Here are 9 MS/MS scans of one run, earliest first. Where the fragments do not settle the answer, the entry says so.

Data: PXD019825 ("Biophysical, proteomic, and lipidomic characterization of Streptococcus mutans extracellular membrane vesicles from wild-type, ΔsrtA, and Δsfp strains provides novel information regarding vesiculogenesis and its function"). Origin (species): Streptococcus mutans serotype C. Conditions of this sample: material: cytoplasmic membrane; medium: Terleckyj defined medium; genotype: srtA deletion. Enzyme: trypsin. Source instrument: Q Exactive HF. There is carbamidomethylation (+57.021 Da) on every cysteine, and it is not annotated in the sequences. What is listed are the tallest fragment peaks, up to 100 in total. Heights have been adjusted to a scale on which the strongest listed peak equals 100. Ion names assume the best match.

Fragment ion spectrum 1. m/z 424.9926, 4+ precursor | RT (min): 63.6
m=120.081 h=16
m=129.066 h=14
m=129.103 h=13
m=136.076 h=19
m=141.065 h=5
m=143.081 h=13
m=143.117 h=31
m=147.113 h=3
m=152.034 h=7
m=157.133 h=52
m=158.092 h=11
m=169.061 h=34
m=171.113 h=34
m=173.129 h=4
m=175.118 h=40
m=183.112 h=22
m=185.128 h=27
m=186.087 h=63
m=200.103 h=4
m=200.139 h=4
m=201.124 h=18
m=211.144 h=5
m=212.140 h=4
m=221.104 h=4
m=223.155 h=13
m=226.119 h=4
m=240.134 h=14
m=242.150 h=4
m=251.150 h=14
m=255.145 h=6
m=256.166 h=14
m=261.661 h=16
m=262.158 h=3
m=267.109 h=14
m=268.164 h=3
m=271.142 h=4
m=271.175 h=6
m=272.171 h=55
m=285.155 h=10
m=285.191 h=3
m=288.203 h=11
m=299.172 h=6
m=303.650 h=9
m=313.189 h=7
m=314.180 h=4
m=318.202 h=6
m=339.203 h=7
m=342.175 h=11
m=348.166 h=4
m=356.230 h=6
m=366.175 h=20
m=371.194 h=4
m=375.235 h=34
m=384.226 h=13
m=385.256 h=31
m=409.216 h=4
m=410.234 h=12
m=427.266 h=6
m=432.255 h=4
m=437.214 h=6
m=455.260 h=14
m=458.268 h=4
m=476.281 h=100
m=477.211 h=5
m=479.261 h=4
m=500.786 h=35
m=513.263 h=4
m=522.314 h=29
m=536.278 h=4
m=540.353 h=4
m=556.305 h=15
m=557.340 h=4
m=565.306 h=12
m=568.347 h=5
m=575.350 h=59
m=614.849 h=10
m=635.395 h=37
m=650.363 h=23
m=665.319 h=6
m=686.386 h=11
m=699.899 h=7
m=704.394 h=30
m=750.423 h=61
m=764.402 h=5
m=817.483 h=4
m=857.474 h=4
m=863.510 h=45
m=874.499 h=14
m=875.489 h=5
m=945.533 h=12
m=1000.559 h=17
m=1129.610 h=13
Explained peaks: a2 143.12; y1-NH3 158.09; b2 171.11; y1 175.12; int GQ 186.09; int LP 211.14; int HL-CO 223.16; int HL 251.15; y2-NH3 255.15; y4++ 261.66; int EH 267.11; a3 271.18; y2 272.17; int GQV 285.16; b3 299.17; y5++ 318.20; int VEH-H2O 348.17; int VEH 366.18; y3 385.26; b8-NH3++ 409.22; y10+++ 410.23; y7++ 432.26; int AVEH 437.21; int VEHL 479.26; y8++ 500.79; y4 522.31; a6 540.35; y9-H2O++ 556.31; y9++ 565.31; b6 568.35; y10++ 614.85; y5 635.40; y11++ 650.36; y12++ 699.90; b13-H2O++ 704.39; y6 750.42; y7 863.51; y8 1000.56; y9 1129.61
Suggested sequence: IGQVAVEHLDLHLPR
Match confidence: confident, 99%
Calculated monoisotopic mass: 1695.9420 Da
Another precursor seems to contribute: ALAAAGLEVTSIR/3 at m/z 424.58, with b2 185.13; b3 256.17; y2 288.20; y3 375.24; b6 455.26; y4 476.28; y5 575.35; y8 874.50; y9 945.53

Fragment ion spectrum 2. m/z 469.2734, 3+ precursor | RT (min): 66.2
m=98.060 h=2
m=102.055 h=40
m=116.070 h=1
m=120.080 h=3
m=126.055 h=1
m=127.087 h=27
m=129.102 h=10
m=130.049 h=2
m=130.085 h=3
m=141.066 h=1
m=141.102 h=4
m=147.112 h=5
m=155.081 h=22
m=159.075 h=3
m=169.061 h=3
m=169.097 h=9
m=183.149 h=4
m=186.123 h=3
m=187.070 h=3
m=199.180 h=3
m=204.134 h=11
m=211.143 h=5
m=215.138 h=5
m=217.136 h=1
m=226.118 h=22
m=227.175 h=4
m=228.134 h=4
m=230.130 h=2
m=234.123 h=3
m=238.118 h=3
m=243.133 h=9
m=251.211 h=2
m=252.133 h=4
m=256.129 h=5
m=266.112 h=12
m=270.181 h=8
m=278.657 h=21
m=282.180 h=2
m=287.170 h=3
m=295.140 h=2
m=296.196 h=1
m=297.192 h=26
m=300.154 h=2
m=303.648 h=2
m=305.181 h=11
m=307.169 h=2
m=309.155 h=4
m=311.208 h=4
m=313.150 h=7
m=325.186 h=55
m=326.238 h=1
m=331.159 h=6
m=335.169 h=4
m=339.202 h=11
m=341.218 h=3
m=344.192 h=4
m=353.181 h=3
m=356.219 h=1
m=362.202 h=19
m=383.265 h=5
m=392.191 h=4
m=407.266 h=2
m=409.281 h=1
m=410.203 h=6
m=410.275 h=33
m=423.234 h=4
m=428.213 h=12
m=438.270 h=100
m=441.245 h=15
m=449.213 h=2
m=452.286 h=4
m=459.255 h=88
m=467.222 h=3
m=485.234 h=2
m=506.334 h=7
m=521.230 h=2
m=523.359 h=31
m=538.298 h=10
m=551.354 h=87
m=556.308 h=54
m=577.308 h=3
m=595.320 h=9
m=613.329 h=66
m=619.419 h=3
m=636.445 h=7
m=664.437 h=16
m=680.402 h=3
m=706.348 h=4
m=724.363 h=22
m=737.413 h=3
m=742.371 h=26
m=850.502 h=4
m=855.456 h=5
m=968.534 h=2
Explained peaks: Imm-E 102.06; int GP-CO 127.09; y1-H2O 129.10; y1-NH3 130.09; int GT-H2O 141.07; int PA-CO 141.10; y1 147.11; int GP 155.08; int GT 159.08; int EG-H2O 169.06; int PA 169.10; a2 183.15; y2-H2O 186.12; int EG 187.07; int LL-CO 199.18; y2 204.13; b2 211.14; int LE-CO 215.14; int PAG 226.12; int LL 227.18; int AGV 228.13; y5++ 230.13; int PGT-H2O 238.12; int LE 243.13; int GPP 252.13; int PGT 256.13; int GVL 270.18; y6++ 278.66; b3 282.18; y3-H2O 287.17; int LEG 300.15; y3 305.18; y7++ 307.17; int GPPG 309.16; a4 311.21; int PGTG 313.15; int PAGV 325.19; b4 339.20; int AGVL 341.22; y4-H2O 344.19; int PPGT 353.18; int LLE 356.22; y4 362.20; int GVLL 383.27; int PPGTG 410.20; a5 410.28; b5 438.27; y5-H2O 441.25; y5 459.26; a6 523.36; y6-H2O 538.30; b6 551.35; y6 556.31; y7-H2O 595.32; y7 613.33; a7 636.45; b7 664.44; y8-H2O 724.36; y8 742.37; b9 850.50; y9 855.46; y10 968.53
Suggested sequence: IPAGVLLEGPPGTGK
Match confidence: confident, 99%
Calculated monoisotopic mass: 1404.7977 Da

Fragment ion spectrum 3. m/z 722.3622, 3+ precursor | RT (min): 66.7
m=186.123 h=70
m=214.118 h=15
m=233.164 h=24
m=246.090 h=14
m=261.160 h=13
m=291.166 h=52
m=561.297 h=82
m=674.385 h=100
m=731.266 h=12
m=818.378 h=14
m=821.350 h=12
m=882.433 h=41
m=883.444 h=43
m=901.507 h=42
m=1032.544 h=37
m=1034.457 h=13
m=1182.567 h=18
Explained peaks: a2 186.12; b2 214.12; int MN 246.09; y3 291.17; y6 561.30; y7 674.39; b7 818.38; y9 901.51; y10 1032.54; b9 1034.46
Suggested sequence: NVNKM(ox)NTSEVMNIIGNVSGK
Match confidence: probable, 90%
Calculated monoisotopic mass: 2164.0616 Da

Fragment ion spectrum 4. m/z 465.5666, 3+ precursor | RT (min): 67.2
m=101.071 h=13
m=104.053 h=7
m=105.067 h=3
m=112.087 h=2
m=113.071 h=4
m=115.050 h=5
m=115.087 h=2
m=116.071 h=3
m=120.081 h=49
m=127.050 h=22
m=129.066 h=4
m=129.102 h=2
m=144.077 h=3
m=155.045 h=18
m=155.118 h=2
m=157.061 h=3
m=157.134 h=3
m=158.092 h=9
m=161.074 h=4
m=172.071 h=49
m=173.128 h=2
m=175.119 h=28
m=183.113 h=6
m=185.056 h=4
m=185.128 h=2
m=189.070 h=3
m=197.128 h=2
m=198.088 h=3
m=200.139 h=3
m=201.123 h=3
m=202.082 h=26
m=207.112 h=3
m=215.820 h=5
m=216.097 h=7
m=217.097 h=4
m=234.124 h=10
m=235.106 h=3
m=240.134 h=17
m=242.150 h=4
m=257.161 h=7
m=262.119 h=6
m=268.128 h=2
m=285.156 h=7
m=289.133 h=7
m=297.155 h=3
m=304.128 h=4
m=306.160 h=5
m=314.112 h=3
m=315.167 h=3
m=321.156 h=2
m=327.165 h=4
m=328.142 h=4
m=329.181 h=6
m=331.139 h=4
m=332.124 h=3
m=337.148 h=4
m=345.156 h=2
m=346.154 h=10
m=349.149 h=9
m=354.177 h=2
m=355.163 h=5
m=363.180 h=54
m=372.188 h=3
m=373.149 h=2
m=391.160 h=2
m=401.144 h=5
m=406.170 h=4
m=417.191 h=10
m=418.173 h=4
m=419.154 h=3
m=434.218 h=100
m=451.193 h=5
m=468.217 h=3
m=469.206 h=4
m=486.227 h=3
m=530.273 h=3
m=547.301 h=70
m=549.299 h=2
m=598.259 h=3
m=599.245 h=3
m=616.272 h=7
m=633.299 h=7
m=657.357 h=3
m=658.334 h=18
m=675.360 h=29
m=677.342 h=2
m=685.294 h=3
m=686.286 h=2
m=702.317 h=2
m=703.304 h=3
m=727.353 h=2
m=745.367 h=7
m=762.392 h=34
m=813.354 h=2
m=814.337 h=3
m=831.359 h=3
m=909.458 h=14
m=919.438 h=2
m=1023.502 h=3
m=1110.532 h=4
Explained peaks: Imm-Q 101.07; Imm-M 104.05; Imm-R-NH3 112.09; Imm-F 120.08; int AG 129.07; a2 144.08; b2-NH3 155.05; int LA-CO 157.13; y1-NH3 158.09; int GM-CO 161.07; b2 172.07; int IS-CO 173.13; y1 175.12; int IS-H2O 183.11; int LA 185.13; int GM 189.07; int SQ-H2O 198.09; int IS 201.12; int SN 202.08; int FS-CO 207.11; int SQ 216.10; int FS-H2O 217.10; int NF-CO 234.12; int FS 235.11; int QL 242.15; a3 257.16; int NF 262.12; b3-NH3 268.13; b3 285.16; y2-NH3 289.13; int NIS-H2O 297.16; y2 306.16; int NIS 315.17; int SQL 329.18; int SNF-H2O 331.14; y3-NH3 346.15; int SNF 349.15; b4-H2O 354.18; b4-NH3 355.16; y3 363.18; b4 372.19; y4-NH3 417.19; y4 434.22; b5-H2O 468.22; b5-NH3 469.21; b5 486.23; y5-NH3 530.27; y5 547.30; b6-NH3 616.27; b6 633.30; y6-NH3 658.33; y6 675.36; b7-H2O 702.32; b7-NH3 703.30; y7-NH3 745.37; y7 762.39; b8-NH3 831.36; y8 909.46; y9 1023.50; y10 1110.53
Suggested sequence: GNISNFSQLAGMR
Match confidence: confident, 99%
Calculated monoisotopic mass: 1393.6772 Da

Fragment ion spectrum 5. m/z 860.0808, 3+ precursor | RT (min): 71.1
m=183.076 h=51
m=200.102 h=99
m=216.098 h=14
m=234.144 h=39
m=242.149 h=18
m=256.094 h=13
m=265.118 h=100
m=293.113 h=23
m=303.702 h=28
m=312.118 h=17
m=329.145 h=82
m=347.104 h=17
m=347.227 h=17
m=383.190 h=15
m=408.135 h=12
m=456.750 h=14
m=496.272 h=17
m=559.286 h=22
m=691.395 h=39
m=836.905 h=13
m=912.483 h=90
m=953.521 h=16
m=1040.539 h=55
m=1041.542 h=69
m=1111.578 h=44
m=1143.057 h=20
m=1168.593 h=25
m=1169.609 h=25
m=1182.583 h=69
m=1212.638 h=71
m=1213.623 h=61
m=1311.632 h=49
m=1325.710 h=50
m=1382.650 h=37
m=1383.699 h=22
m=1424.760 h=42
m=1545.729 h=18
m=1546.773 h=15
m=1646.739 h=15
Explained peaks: b2-NH3 183.08; b2 200.10; y2 234.14; b3-NH3 312.12; b3 329.15; y3 347.23; y6 691.40; y8 953.52; y11 1182.58; y12 1311.63; y13 1382.65; y14 1545.73
Suggested sequence: AQELQFTNTYAEGGDYVTKDISK
Match confidence: probable, 90%
Calculated monoisotopic mass: 2577.2235 Da

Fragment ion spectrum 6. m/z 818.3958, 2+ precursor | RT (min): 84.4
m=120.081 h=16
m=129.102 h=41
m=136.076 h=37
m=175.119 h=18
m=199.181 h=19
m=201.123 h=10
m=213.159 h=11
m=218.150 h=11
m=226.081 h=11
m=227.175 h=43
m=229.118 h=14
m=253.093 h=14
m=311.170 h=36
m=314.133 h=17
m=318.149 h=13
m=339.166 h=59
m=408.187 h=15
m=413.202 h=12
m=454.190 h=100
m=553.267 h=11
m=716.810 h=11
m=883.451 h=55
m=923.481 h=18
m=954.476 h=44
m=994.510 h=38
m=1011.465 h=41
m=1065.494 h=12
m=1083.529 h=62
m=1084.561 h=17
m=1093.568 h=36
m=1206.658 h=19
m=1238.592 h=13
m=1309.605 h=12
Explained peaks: Imm-F 120.08; y1-H2O 129.10; y2-NH3 201.12; y2 218.15; b2 226.08; int LD 229.12; a3 311.17; b3 339.17; b4 454.19; b5 553.27; y9 883.45; y11 1083.53
Suggested sequence: (pyro)-QNLDVEAGSSFTSVAK
Match confidence: probable, 90%
Calculated monoisotopic mass: 1634.7788 Da

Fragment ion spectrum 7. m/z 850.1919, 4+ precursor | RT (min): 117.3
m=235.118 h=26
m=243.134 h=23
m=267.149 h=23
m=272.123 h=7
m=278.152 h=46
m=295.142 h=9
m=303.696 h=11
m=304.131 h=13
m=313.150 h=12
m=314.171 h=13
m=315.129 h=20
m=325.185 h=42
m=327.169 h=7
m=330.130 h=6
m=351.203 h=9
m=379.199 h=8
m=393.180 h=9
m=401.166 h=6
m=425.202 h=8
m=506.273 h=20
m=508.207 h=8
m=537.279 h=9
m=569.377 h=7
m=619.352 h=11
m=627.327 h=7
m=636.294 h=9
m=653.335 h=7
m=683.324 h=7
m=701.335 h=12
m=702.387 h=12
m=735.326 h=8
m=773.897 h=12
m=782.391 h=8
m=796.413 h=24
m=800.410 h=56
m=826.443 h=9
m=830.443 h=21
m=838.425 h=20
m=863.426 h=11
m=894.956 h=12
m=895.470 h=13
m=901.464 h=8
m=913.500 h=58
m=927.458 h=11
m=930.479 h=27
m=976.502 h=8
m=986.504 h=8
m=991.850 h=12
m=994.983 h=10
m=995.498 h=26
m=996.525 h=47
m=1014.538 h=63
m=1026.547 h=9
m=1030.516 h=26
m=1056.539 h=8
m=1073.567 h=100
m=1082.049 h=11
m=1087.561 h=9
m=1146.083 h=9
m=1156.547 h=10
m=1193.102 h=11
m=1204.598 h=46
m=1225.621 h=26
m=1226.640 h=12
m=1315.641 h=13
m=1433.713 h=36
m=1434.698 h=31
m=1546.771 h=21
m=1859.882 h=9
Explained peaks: int PH 235.12; int EL 243.13; a2 267.15; int AEA 272.12; y2 278.15; b2 295.14; int TPN 313.15; int LAE 314.17; int PNL 325.19; int EAE 330.13; y3 393.18; int AEAE 401.17; int PHTAV 506.27; y4 508.21; y9++ 537.28; int PHTAVI 619.35; b6-H2O 683.32; b6 701.34; y6 735.33; y13++ 773.90; b7-H2O 782.39; b15-H2O++ 796.41; b7 800.41; y14++ 830.44; y7 863.43; y15++ 894.96; b8-H2O 895.47; b8 913.50; y16++ 930.48; y8 976.50; y17-NH3++ 986.50; y17++ 994.98; b9-H2O 996.53; b9 1014.54; y18++ 1030.52; y9-NH3 1056.54; y9 1073.57; y10 1204.60; b11 1225.62; y11-NH3 1315.64; y12 1433.71; y13 1546.77
Suggested sequence: FFPHTAVITPNLAEAELLTQMPIKNLDDMK
Match confidence: confident, 99%
Calculated monoisotopic mass: 3396.7462 Da

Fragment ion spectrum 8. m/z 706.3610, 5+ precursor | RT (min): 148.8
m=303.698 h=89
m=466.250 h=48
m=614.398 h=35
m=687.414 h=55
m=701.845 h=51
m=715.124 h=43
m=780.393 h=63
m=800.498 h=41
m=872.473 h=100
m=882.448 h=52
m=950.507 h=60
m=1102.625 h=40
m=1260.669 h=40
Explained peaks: y6 614.40; y8 872.47; y16++ 882.45
Suggested sequence: AFEASYFHLPAFGNVIFTIADDTKEEALALAR
Match confidence: possible, 60%
Other contenders: other - possible, 40%

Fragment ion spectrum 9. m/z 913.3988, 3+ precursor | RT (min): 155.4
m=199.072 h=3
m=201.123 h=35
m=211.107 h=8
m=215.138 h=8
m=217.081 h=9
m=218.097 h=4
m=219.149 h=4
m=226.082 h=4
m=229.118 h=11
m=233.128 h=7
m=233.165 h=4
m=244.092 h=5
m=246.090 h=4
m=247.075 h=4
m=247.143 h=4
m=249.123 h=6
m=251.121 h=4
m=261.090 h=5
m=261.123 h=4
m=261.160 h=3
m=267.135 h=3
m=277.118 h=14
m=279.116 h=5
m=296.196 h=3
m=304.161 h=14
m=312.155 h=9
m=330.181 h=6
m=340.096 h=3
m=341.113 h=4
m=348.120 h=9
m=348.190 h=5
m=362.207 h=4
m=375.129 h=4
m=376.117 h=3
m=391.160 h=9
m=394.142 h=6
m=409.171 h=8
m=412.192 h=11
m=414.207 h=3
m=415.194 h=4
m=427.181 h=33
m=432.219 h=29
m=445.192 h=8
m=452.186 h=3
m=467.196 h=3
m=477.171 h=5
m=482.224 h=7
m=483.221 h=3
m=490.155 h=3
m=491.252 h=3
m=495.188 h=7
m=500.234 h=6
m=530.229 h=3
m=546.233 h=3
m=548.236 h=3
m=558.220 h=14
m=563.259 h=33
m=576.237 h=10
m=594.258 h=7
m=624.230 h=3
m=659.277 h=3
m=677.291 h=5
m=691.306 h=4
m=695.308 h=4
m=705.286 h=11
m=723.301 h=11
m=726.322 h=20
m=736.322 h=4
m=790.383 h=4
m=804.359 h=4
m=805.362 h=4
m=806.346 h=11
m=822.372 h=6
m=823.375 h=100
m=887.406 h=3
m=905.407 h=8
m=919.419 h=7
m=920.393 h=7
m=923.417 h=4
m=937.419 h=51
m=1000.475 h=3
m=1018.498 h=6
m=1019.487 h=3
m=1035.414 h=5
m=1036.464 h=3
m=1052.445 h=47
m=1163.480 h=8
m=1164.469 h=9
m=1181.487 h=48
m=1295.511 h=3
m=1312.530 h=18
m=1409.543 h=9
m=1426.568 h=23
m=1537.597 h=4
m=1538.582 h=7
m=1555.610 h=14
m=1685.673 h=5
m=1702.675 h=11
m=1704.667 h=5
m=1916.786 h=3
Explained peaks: int TD-H2O 199.07; a2 201.12; b2-H2O 211.11; int TL 215.14; int TD 217.08; int NM-CO 218.10; int FV-CO 219.15; int EN-H2O 226.08; b2 229.12; int PY-CO 233.13; int LF-CO 233.17; int EN 244.09; int NM 246.09; int DM 247.08; int FV 247.14; int FE-CO 249.12; int MF-CO 251.12; int ME 261.09; int PY 261.12; int LF 261.16; int FE 277.12; int MF 279.12; y2 304.16; b3-H2O 312.16; int FVT-H2O 330.18; int TDM 348.12; int FVT 348.19; int TLF 362.21; int MED 376.12; int FEN 391.16; int DMF 394.14; y6++ 412.19; y3-H2O 414.21; y3-NH3 415.19; b4-H2O 427.18; y3 432.22; b4 445.19; int TLFE 491.25; int TDMF 495.19; y4-NH3 546.23; a5 548.24; b5-H2O 558.22; y4 563.26; b5 576.24; a6 695.31; b6-H2O 705.29; b6 723.30; y5 726.32; b7-H2O 804.36; y6-H2O 805.36; y6-NH3 806.35; b7 822.37; y6 823.38; b8-H2O 905.41; y7-NH3 920.39; b8 923.42; y7 937.42; b9-H2O 1018.50; y8-NH3 1035.41; y8 1052.45; y9-H2O 1163.48; y9-NH3 1164.47; y9 1181.49; y10-NH3 1295.51; y10 1312.53; y11-NH3 1409.54; y11 1426.57; y12-H2O 1537.60; y12-NH3 1538.58; y12 1555.61; y13 1702.68
Suggested sequence: EVTDMFVTLFENMEDNPYMQER
Match confidence: confident, 99%
Calculated monoisotopic mass: 2737.1710 Da